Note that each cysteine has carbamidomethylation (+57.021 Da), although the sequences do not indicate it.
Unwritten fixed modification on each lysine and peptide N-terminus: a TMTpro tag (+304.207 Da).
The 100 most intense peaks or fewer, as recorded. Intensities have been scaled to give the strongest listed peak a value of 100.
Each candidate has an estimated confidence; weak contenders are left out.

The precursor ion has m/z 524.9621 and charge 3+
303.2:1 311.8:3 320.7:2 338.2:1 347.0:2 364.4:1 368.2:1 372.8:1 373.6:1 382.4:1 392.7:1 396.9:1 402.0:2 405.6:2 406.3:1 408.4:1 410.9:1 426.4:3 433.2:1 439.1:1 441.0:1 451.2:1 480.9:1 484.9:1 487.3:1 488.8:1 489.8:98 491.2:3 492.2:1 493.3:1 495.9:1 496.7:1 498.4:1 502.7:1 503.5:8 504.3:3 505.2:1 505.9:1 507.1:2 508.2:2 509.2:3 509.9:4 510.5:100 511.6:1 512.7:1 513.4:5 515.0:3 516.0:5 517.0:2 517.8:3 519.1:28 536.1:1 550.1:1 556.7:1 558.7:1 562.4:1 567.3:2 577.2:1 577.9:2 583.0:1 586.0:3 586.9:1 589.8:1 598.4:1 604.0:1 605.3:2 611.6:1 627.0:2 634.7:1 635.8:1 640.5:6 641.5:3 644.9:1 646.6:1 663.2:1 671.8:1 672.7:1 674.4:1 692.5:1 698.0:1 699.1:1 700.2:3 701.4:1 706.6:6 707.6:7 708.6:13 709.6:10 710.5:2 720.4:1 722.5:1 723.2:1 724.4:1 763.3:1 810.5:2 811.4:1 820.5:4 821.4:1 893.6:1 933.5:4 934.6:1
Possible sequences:
1. SVNSAGLHTVQR: 0.99
Monoisotopic mass: 1571.8704 Da
Error: -3.8 ppm
Bonds covered: 5 of 11
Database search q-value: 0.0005
Taxon: Homo sapiens
Labelled peaks: 320.7 y5^2+; 491.2 b2; 492.2 b2 M+1; 503.5 y4; 504.3 y4 M+1; 519.1 p-18^3+; 640.5 y5; 641.5 y5 M+1; 810.5 y7; 811.4 y7 M+1; 820.5 b6; 821.4 b6 M+1; 933.5 b7; 934.6 b7 M+1

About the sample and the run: The material is from Homo sapiens. The sample: strain: HEK293A; material: cells; extract: streptavidin pulldown of biotinylated proteins; multiplexed conditions: Galphaq(Q209L)-TurboID, Galphaq(wild type)-TurboID, TurboID-CaaX control. Proteolysis: trypsin. Fragmentation was carried out by CID, with Orbitrap Fusion as the instrument. Fragment m/z values are accurate only to about 0.5.